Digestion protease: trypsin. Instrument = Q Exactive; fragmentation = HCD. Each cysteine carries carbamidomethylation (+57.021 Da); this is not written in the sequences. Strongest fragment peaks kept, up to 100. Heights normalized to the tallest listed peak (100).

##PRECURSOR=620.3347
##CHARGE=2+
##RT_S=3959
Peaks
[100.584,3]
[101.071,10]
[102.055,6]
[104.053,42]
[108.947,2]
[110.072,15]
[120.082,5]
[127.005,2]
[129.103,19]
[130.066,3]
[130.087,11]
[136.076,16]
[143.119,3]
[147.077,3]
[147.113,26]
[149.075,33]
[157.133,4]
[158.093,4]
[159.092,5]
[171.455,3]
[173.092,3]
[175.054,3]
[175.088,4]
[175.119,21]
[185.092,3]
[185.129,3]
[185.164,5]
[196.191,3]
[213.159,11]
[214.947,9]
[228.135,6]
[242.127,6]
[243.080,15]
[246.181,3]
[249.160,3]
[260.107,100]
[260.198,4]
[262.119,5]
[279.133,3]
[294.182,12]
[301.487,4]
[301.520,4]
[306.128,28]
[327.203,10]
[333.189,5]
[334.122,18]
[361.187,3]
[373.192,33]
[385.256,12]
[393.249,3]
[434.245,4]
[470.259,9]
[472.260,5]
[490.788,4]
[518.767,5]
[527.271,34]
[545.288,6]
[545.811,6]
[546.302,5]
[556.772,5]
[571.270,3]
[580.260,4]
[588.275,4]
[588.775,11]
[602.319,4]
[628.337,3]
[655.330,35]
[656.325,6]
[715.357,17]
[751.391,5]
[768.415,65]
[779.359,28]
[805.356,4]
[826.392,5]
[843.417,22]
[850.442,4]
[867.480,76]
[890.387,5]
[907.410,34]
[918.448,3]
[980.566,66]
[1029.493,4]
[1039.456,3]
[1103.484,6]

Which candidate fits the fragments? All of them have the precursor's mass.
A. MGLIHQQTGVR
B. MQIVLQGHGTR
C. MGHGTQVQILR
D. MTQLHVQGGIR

(B)
Totals of matched b and y ions: 1 for A, 12 for B, 1 for C and 1 for D.

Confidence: secure, 99%
Annotation: {"imm Q": 101.071, "imm M": 104.053, "imm H": 110.072, "y1-NH3": 158.093, "y1": 175.119, "int IV-CO": 185.164, "int IV": 213.159, "b2-NH3": 243.080, "b2": 260.107, "y3": 333.189, "b3": 373.192, "y8²⁺": 434.245, "b4": 472.260, "y9²⁺": 490.788, "y5": 527.271, "y10-H2O²⁺": 545.811, "y10-NH3²⁺": 546.302, "y6": 655.330, "y7-NH3": 751.391, "y7": 768.415, "y8": 867.480, "y9": 980.566}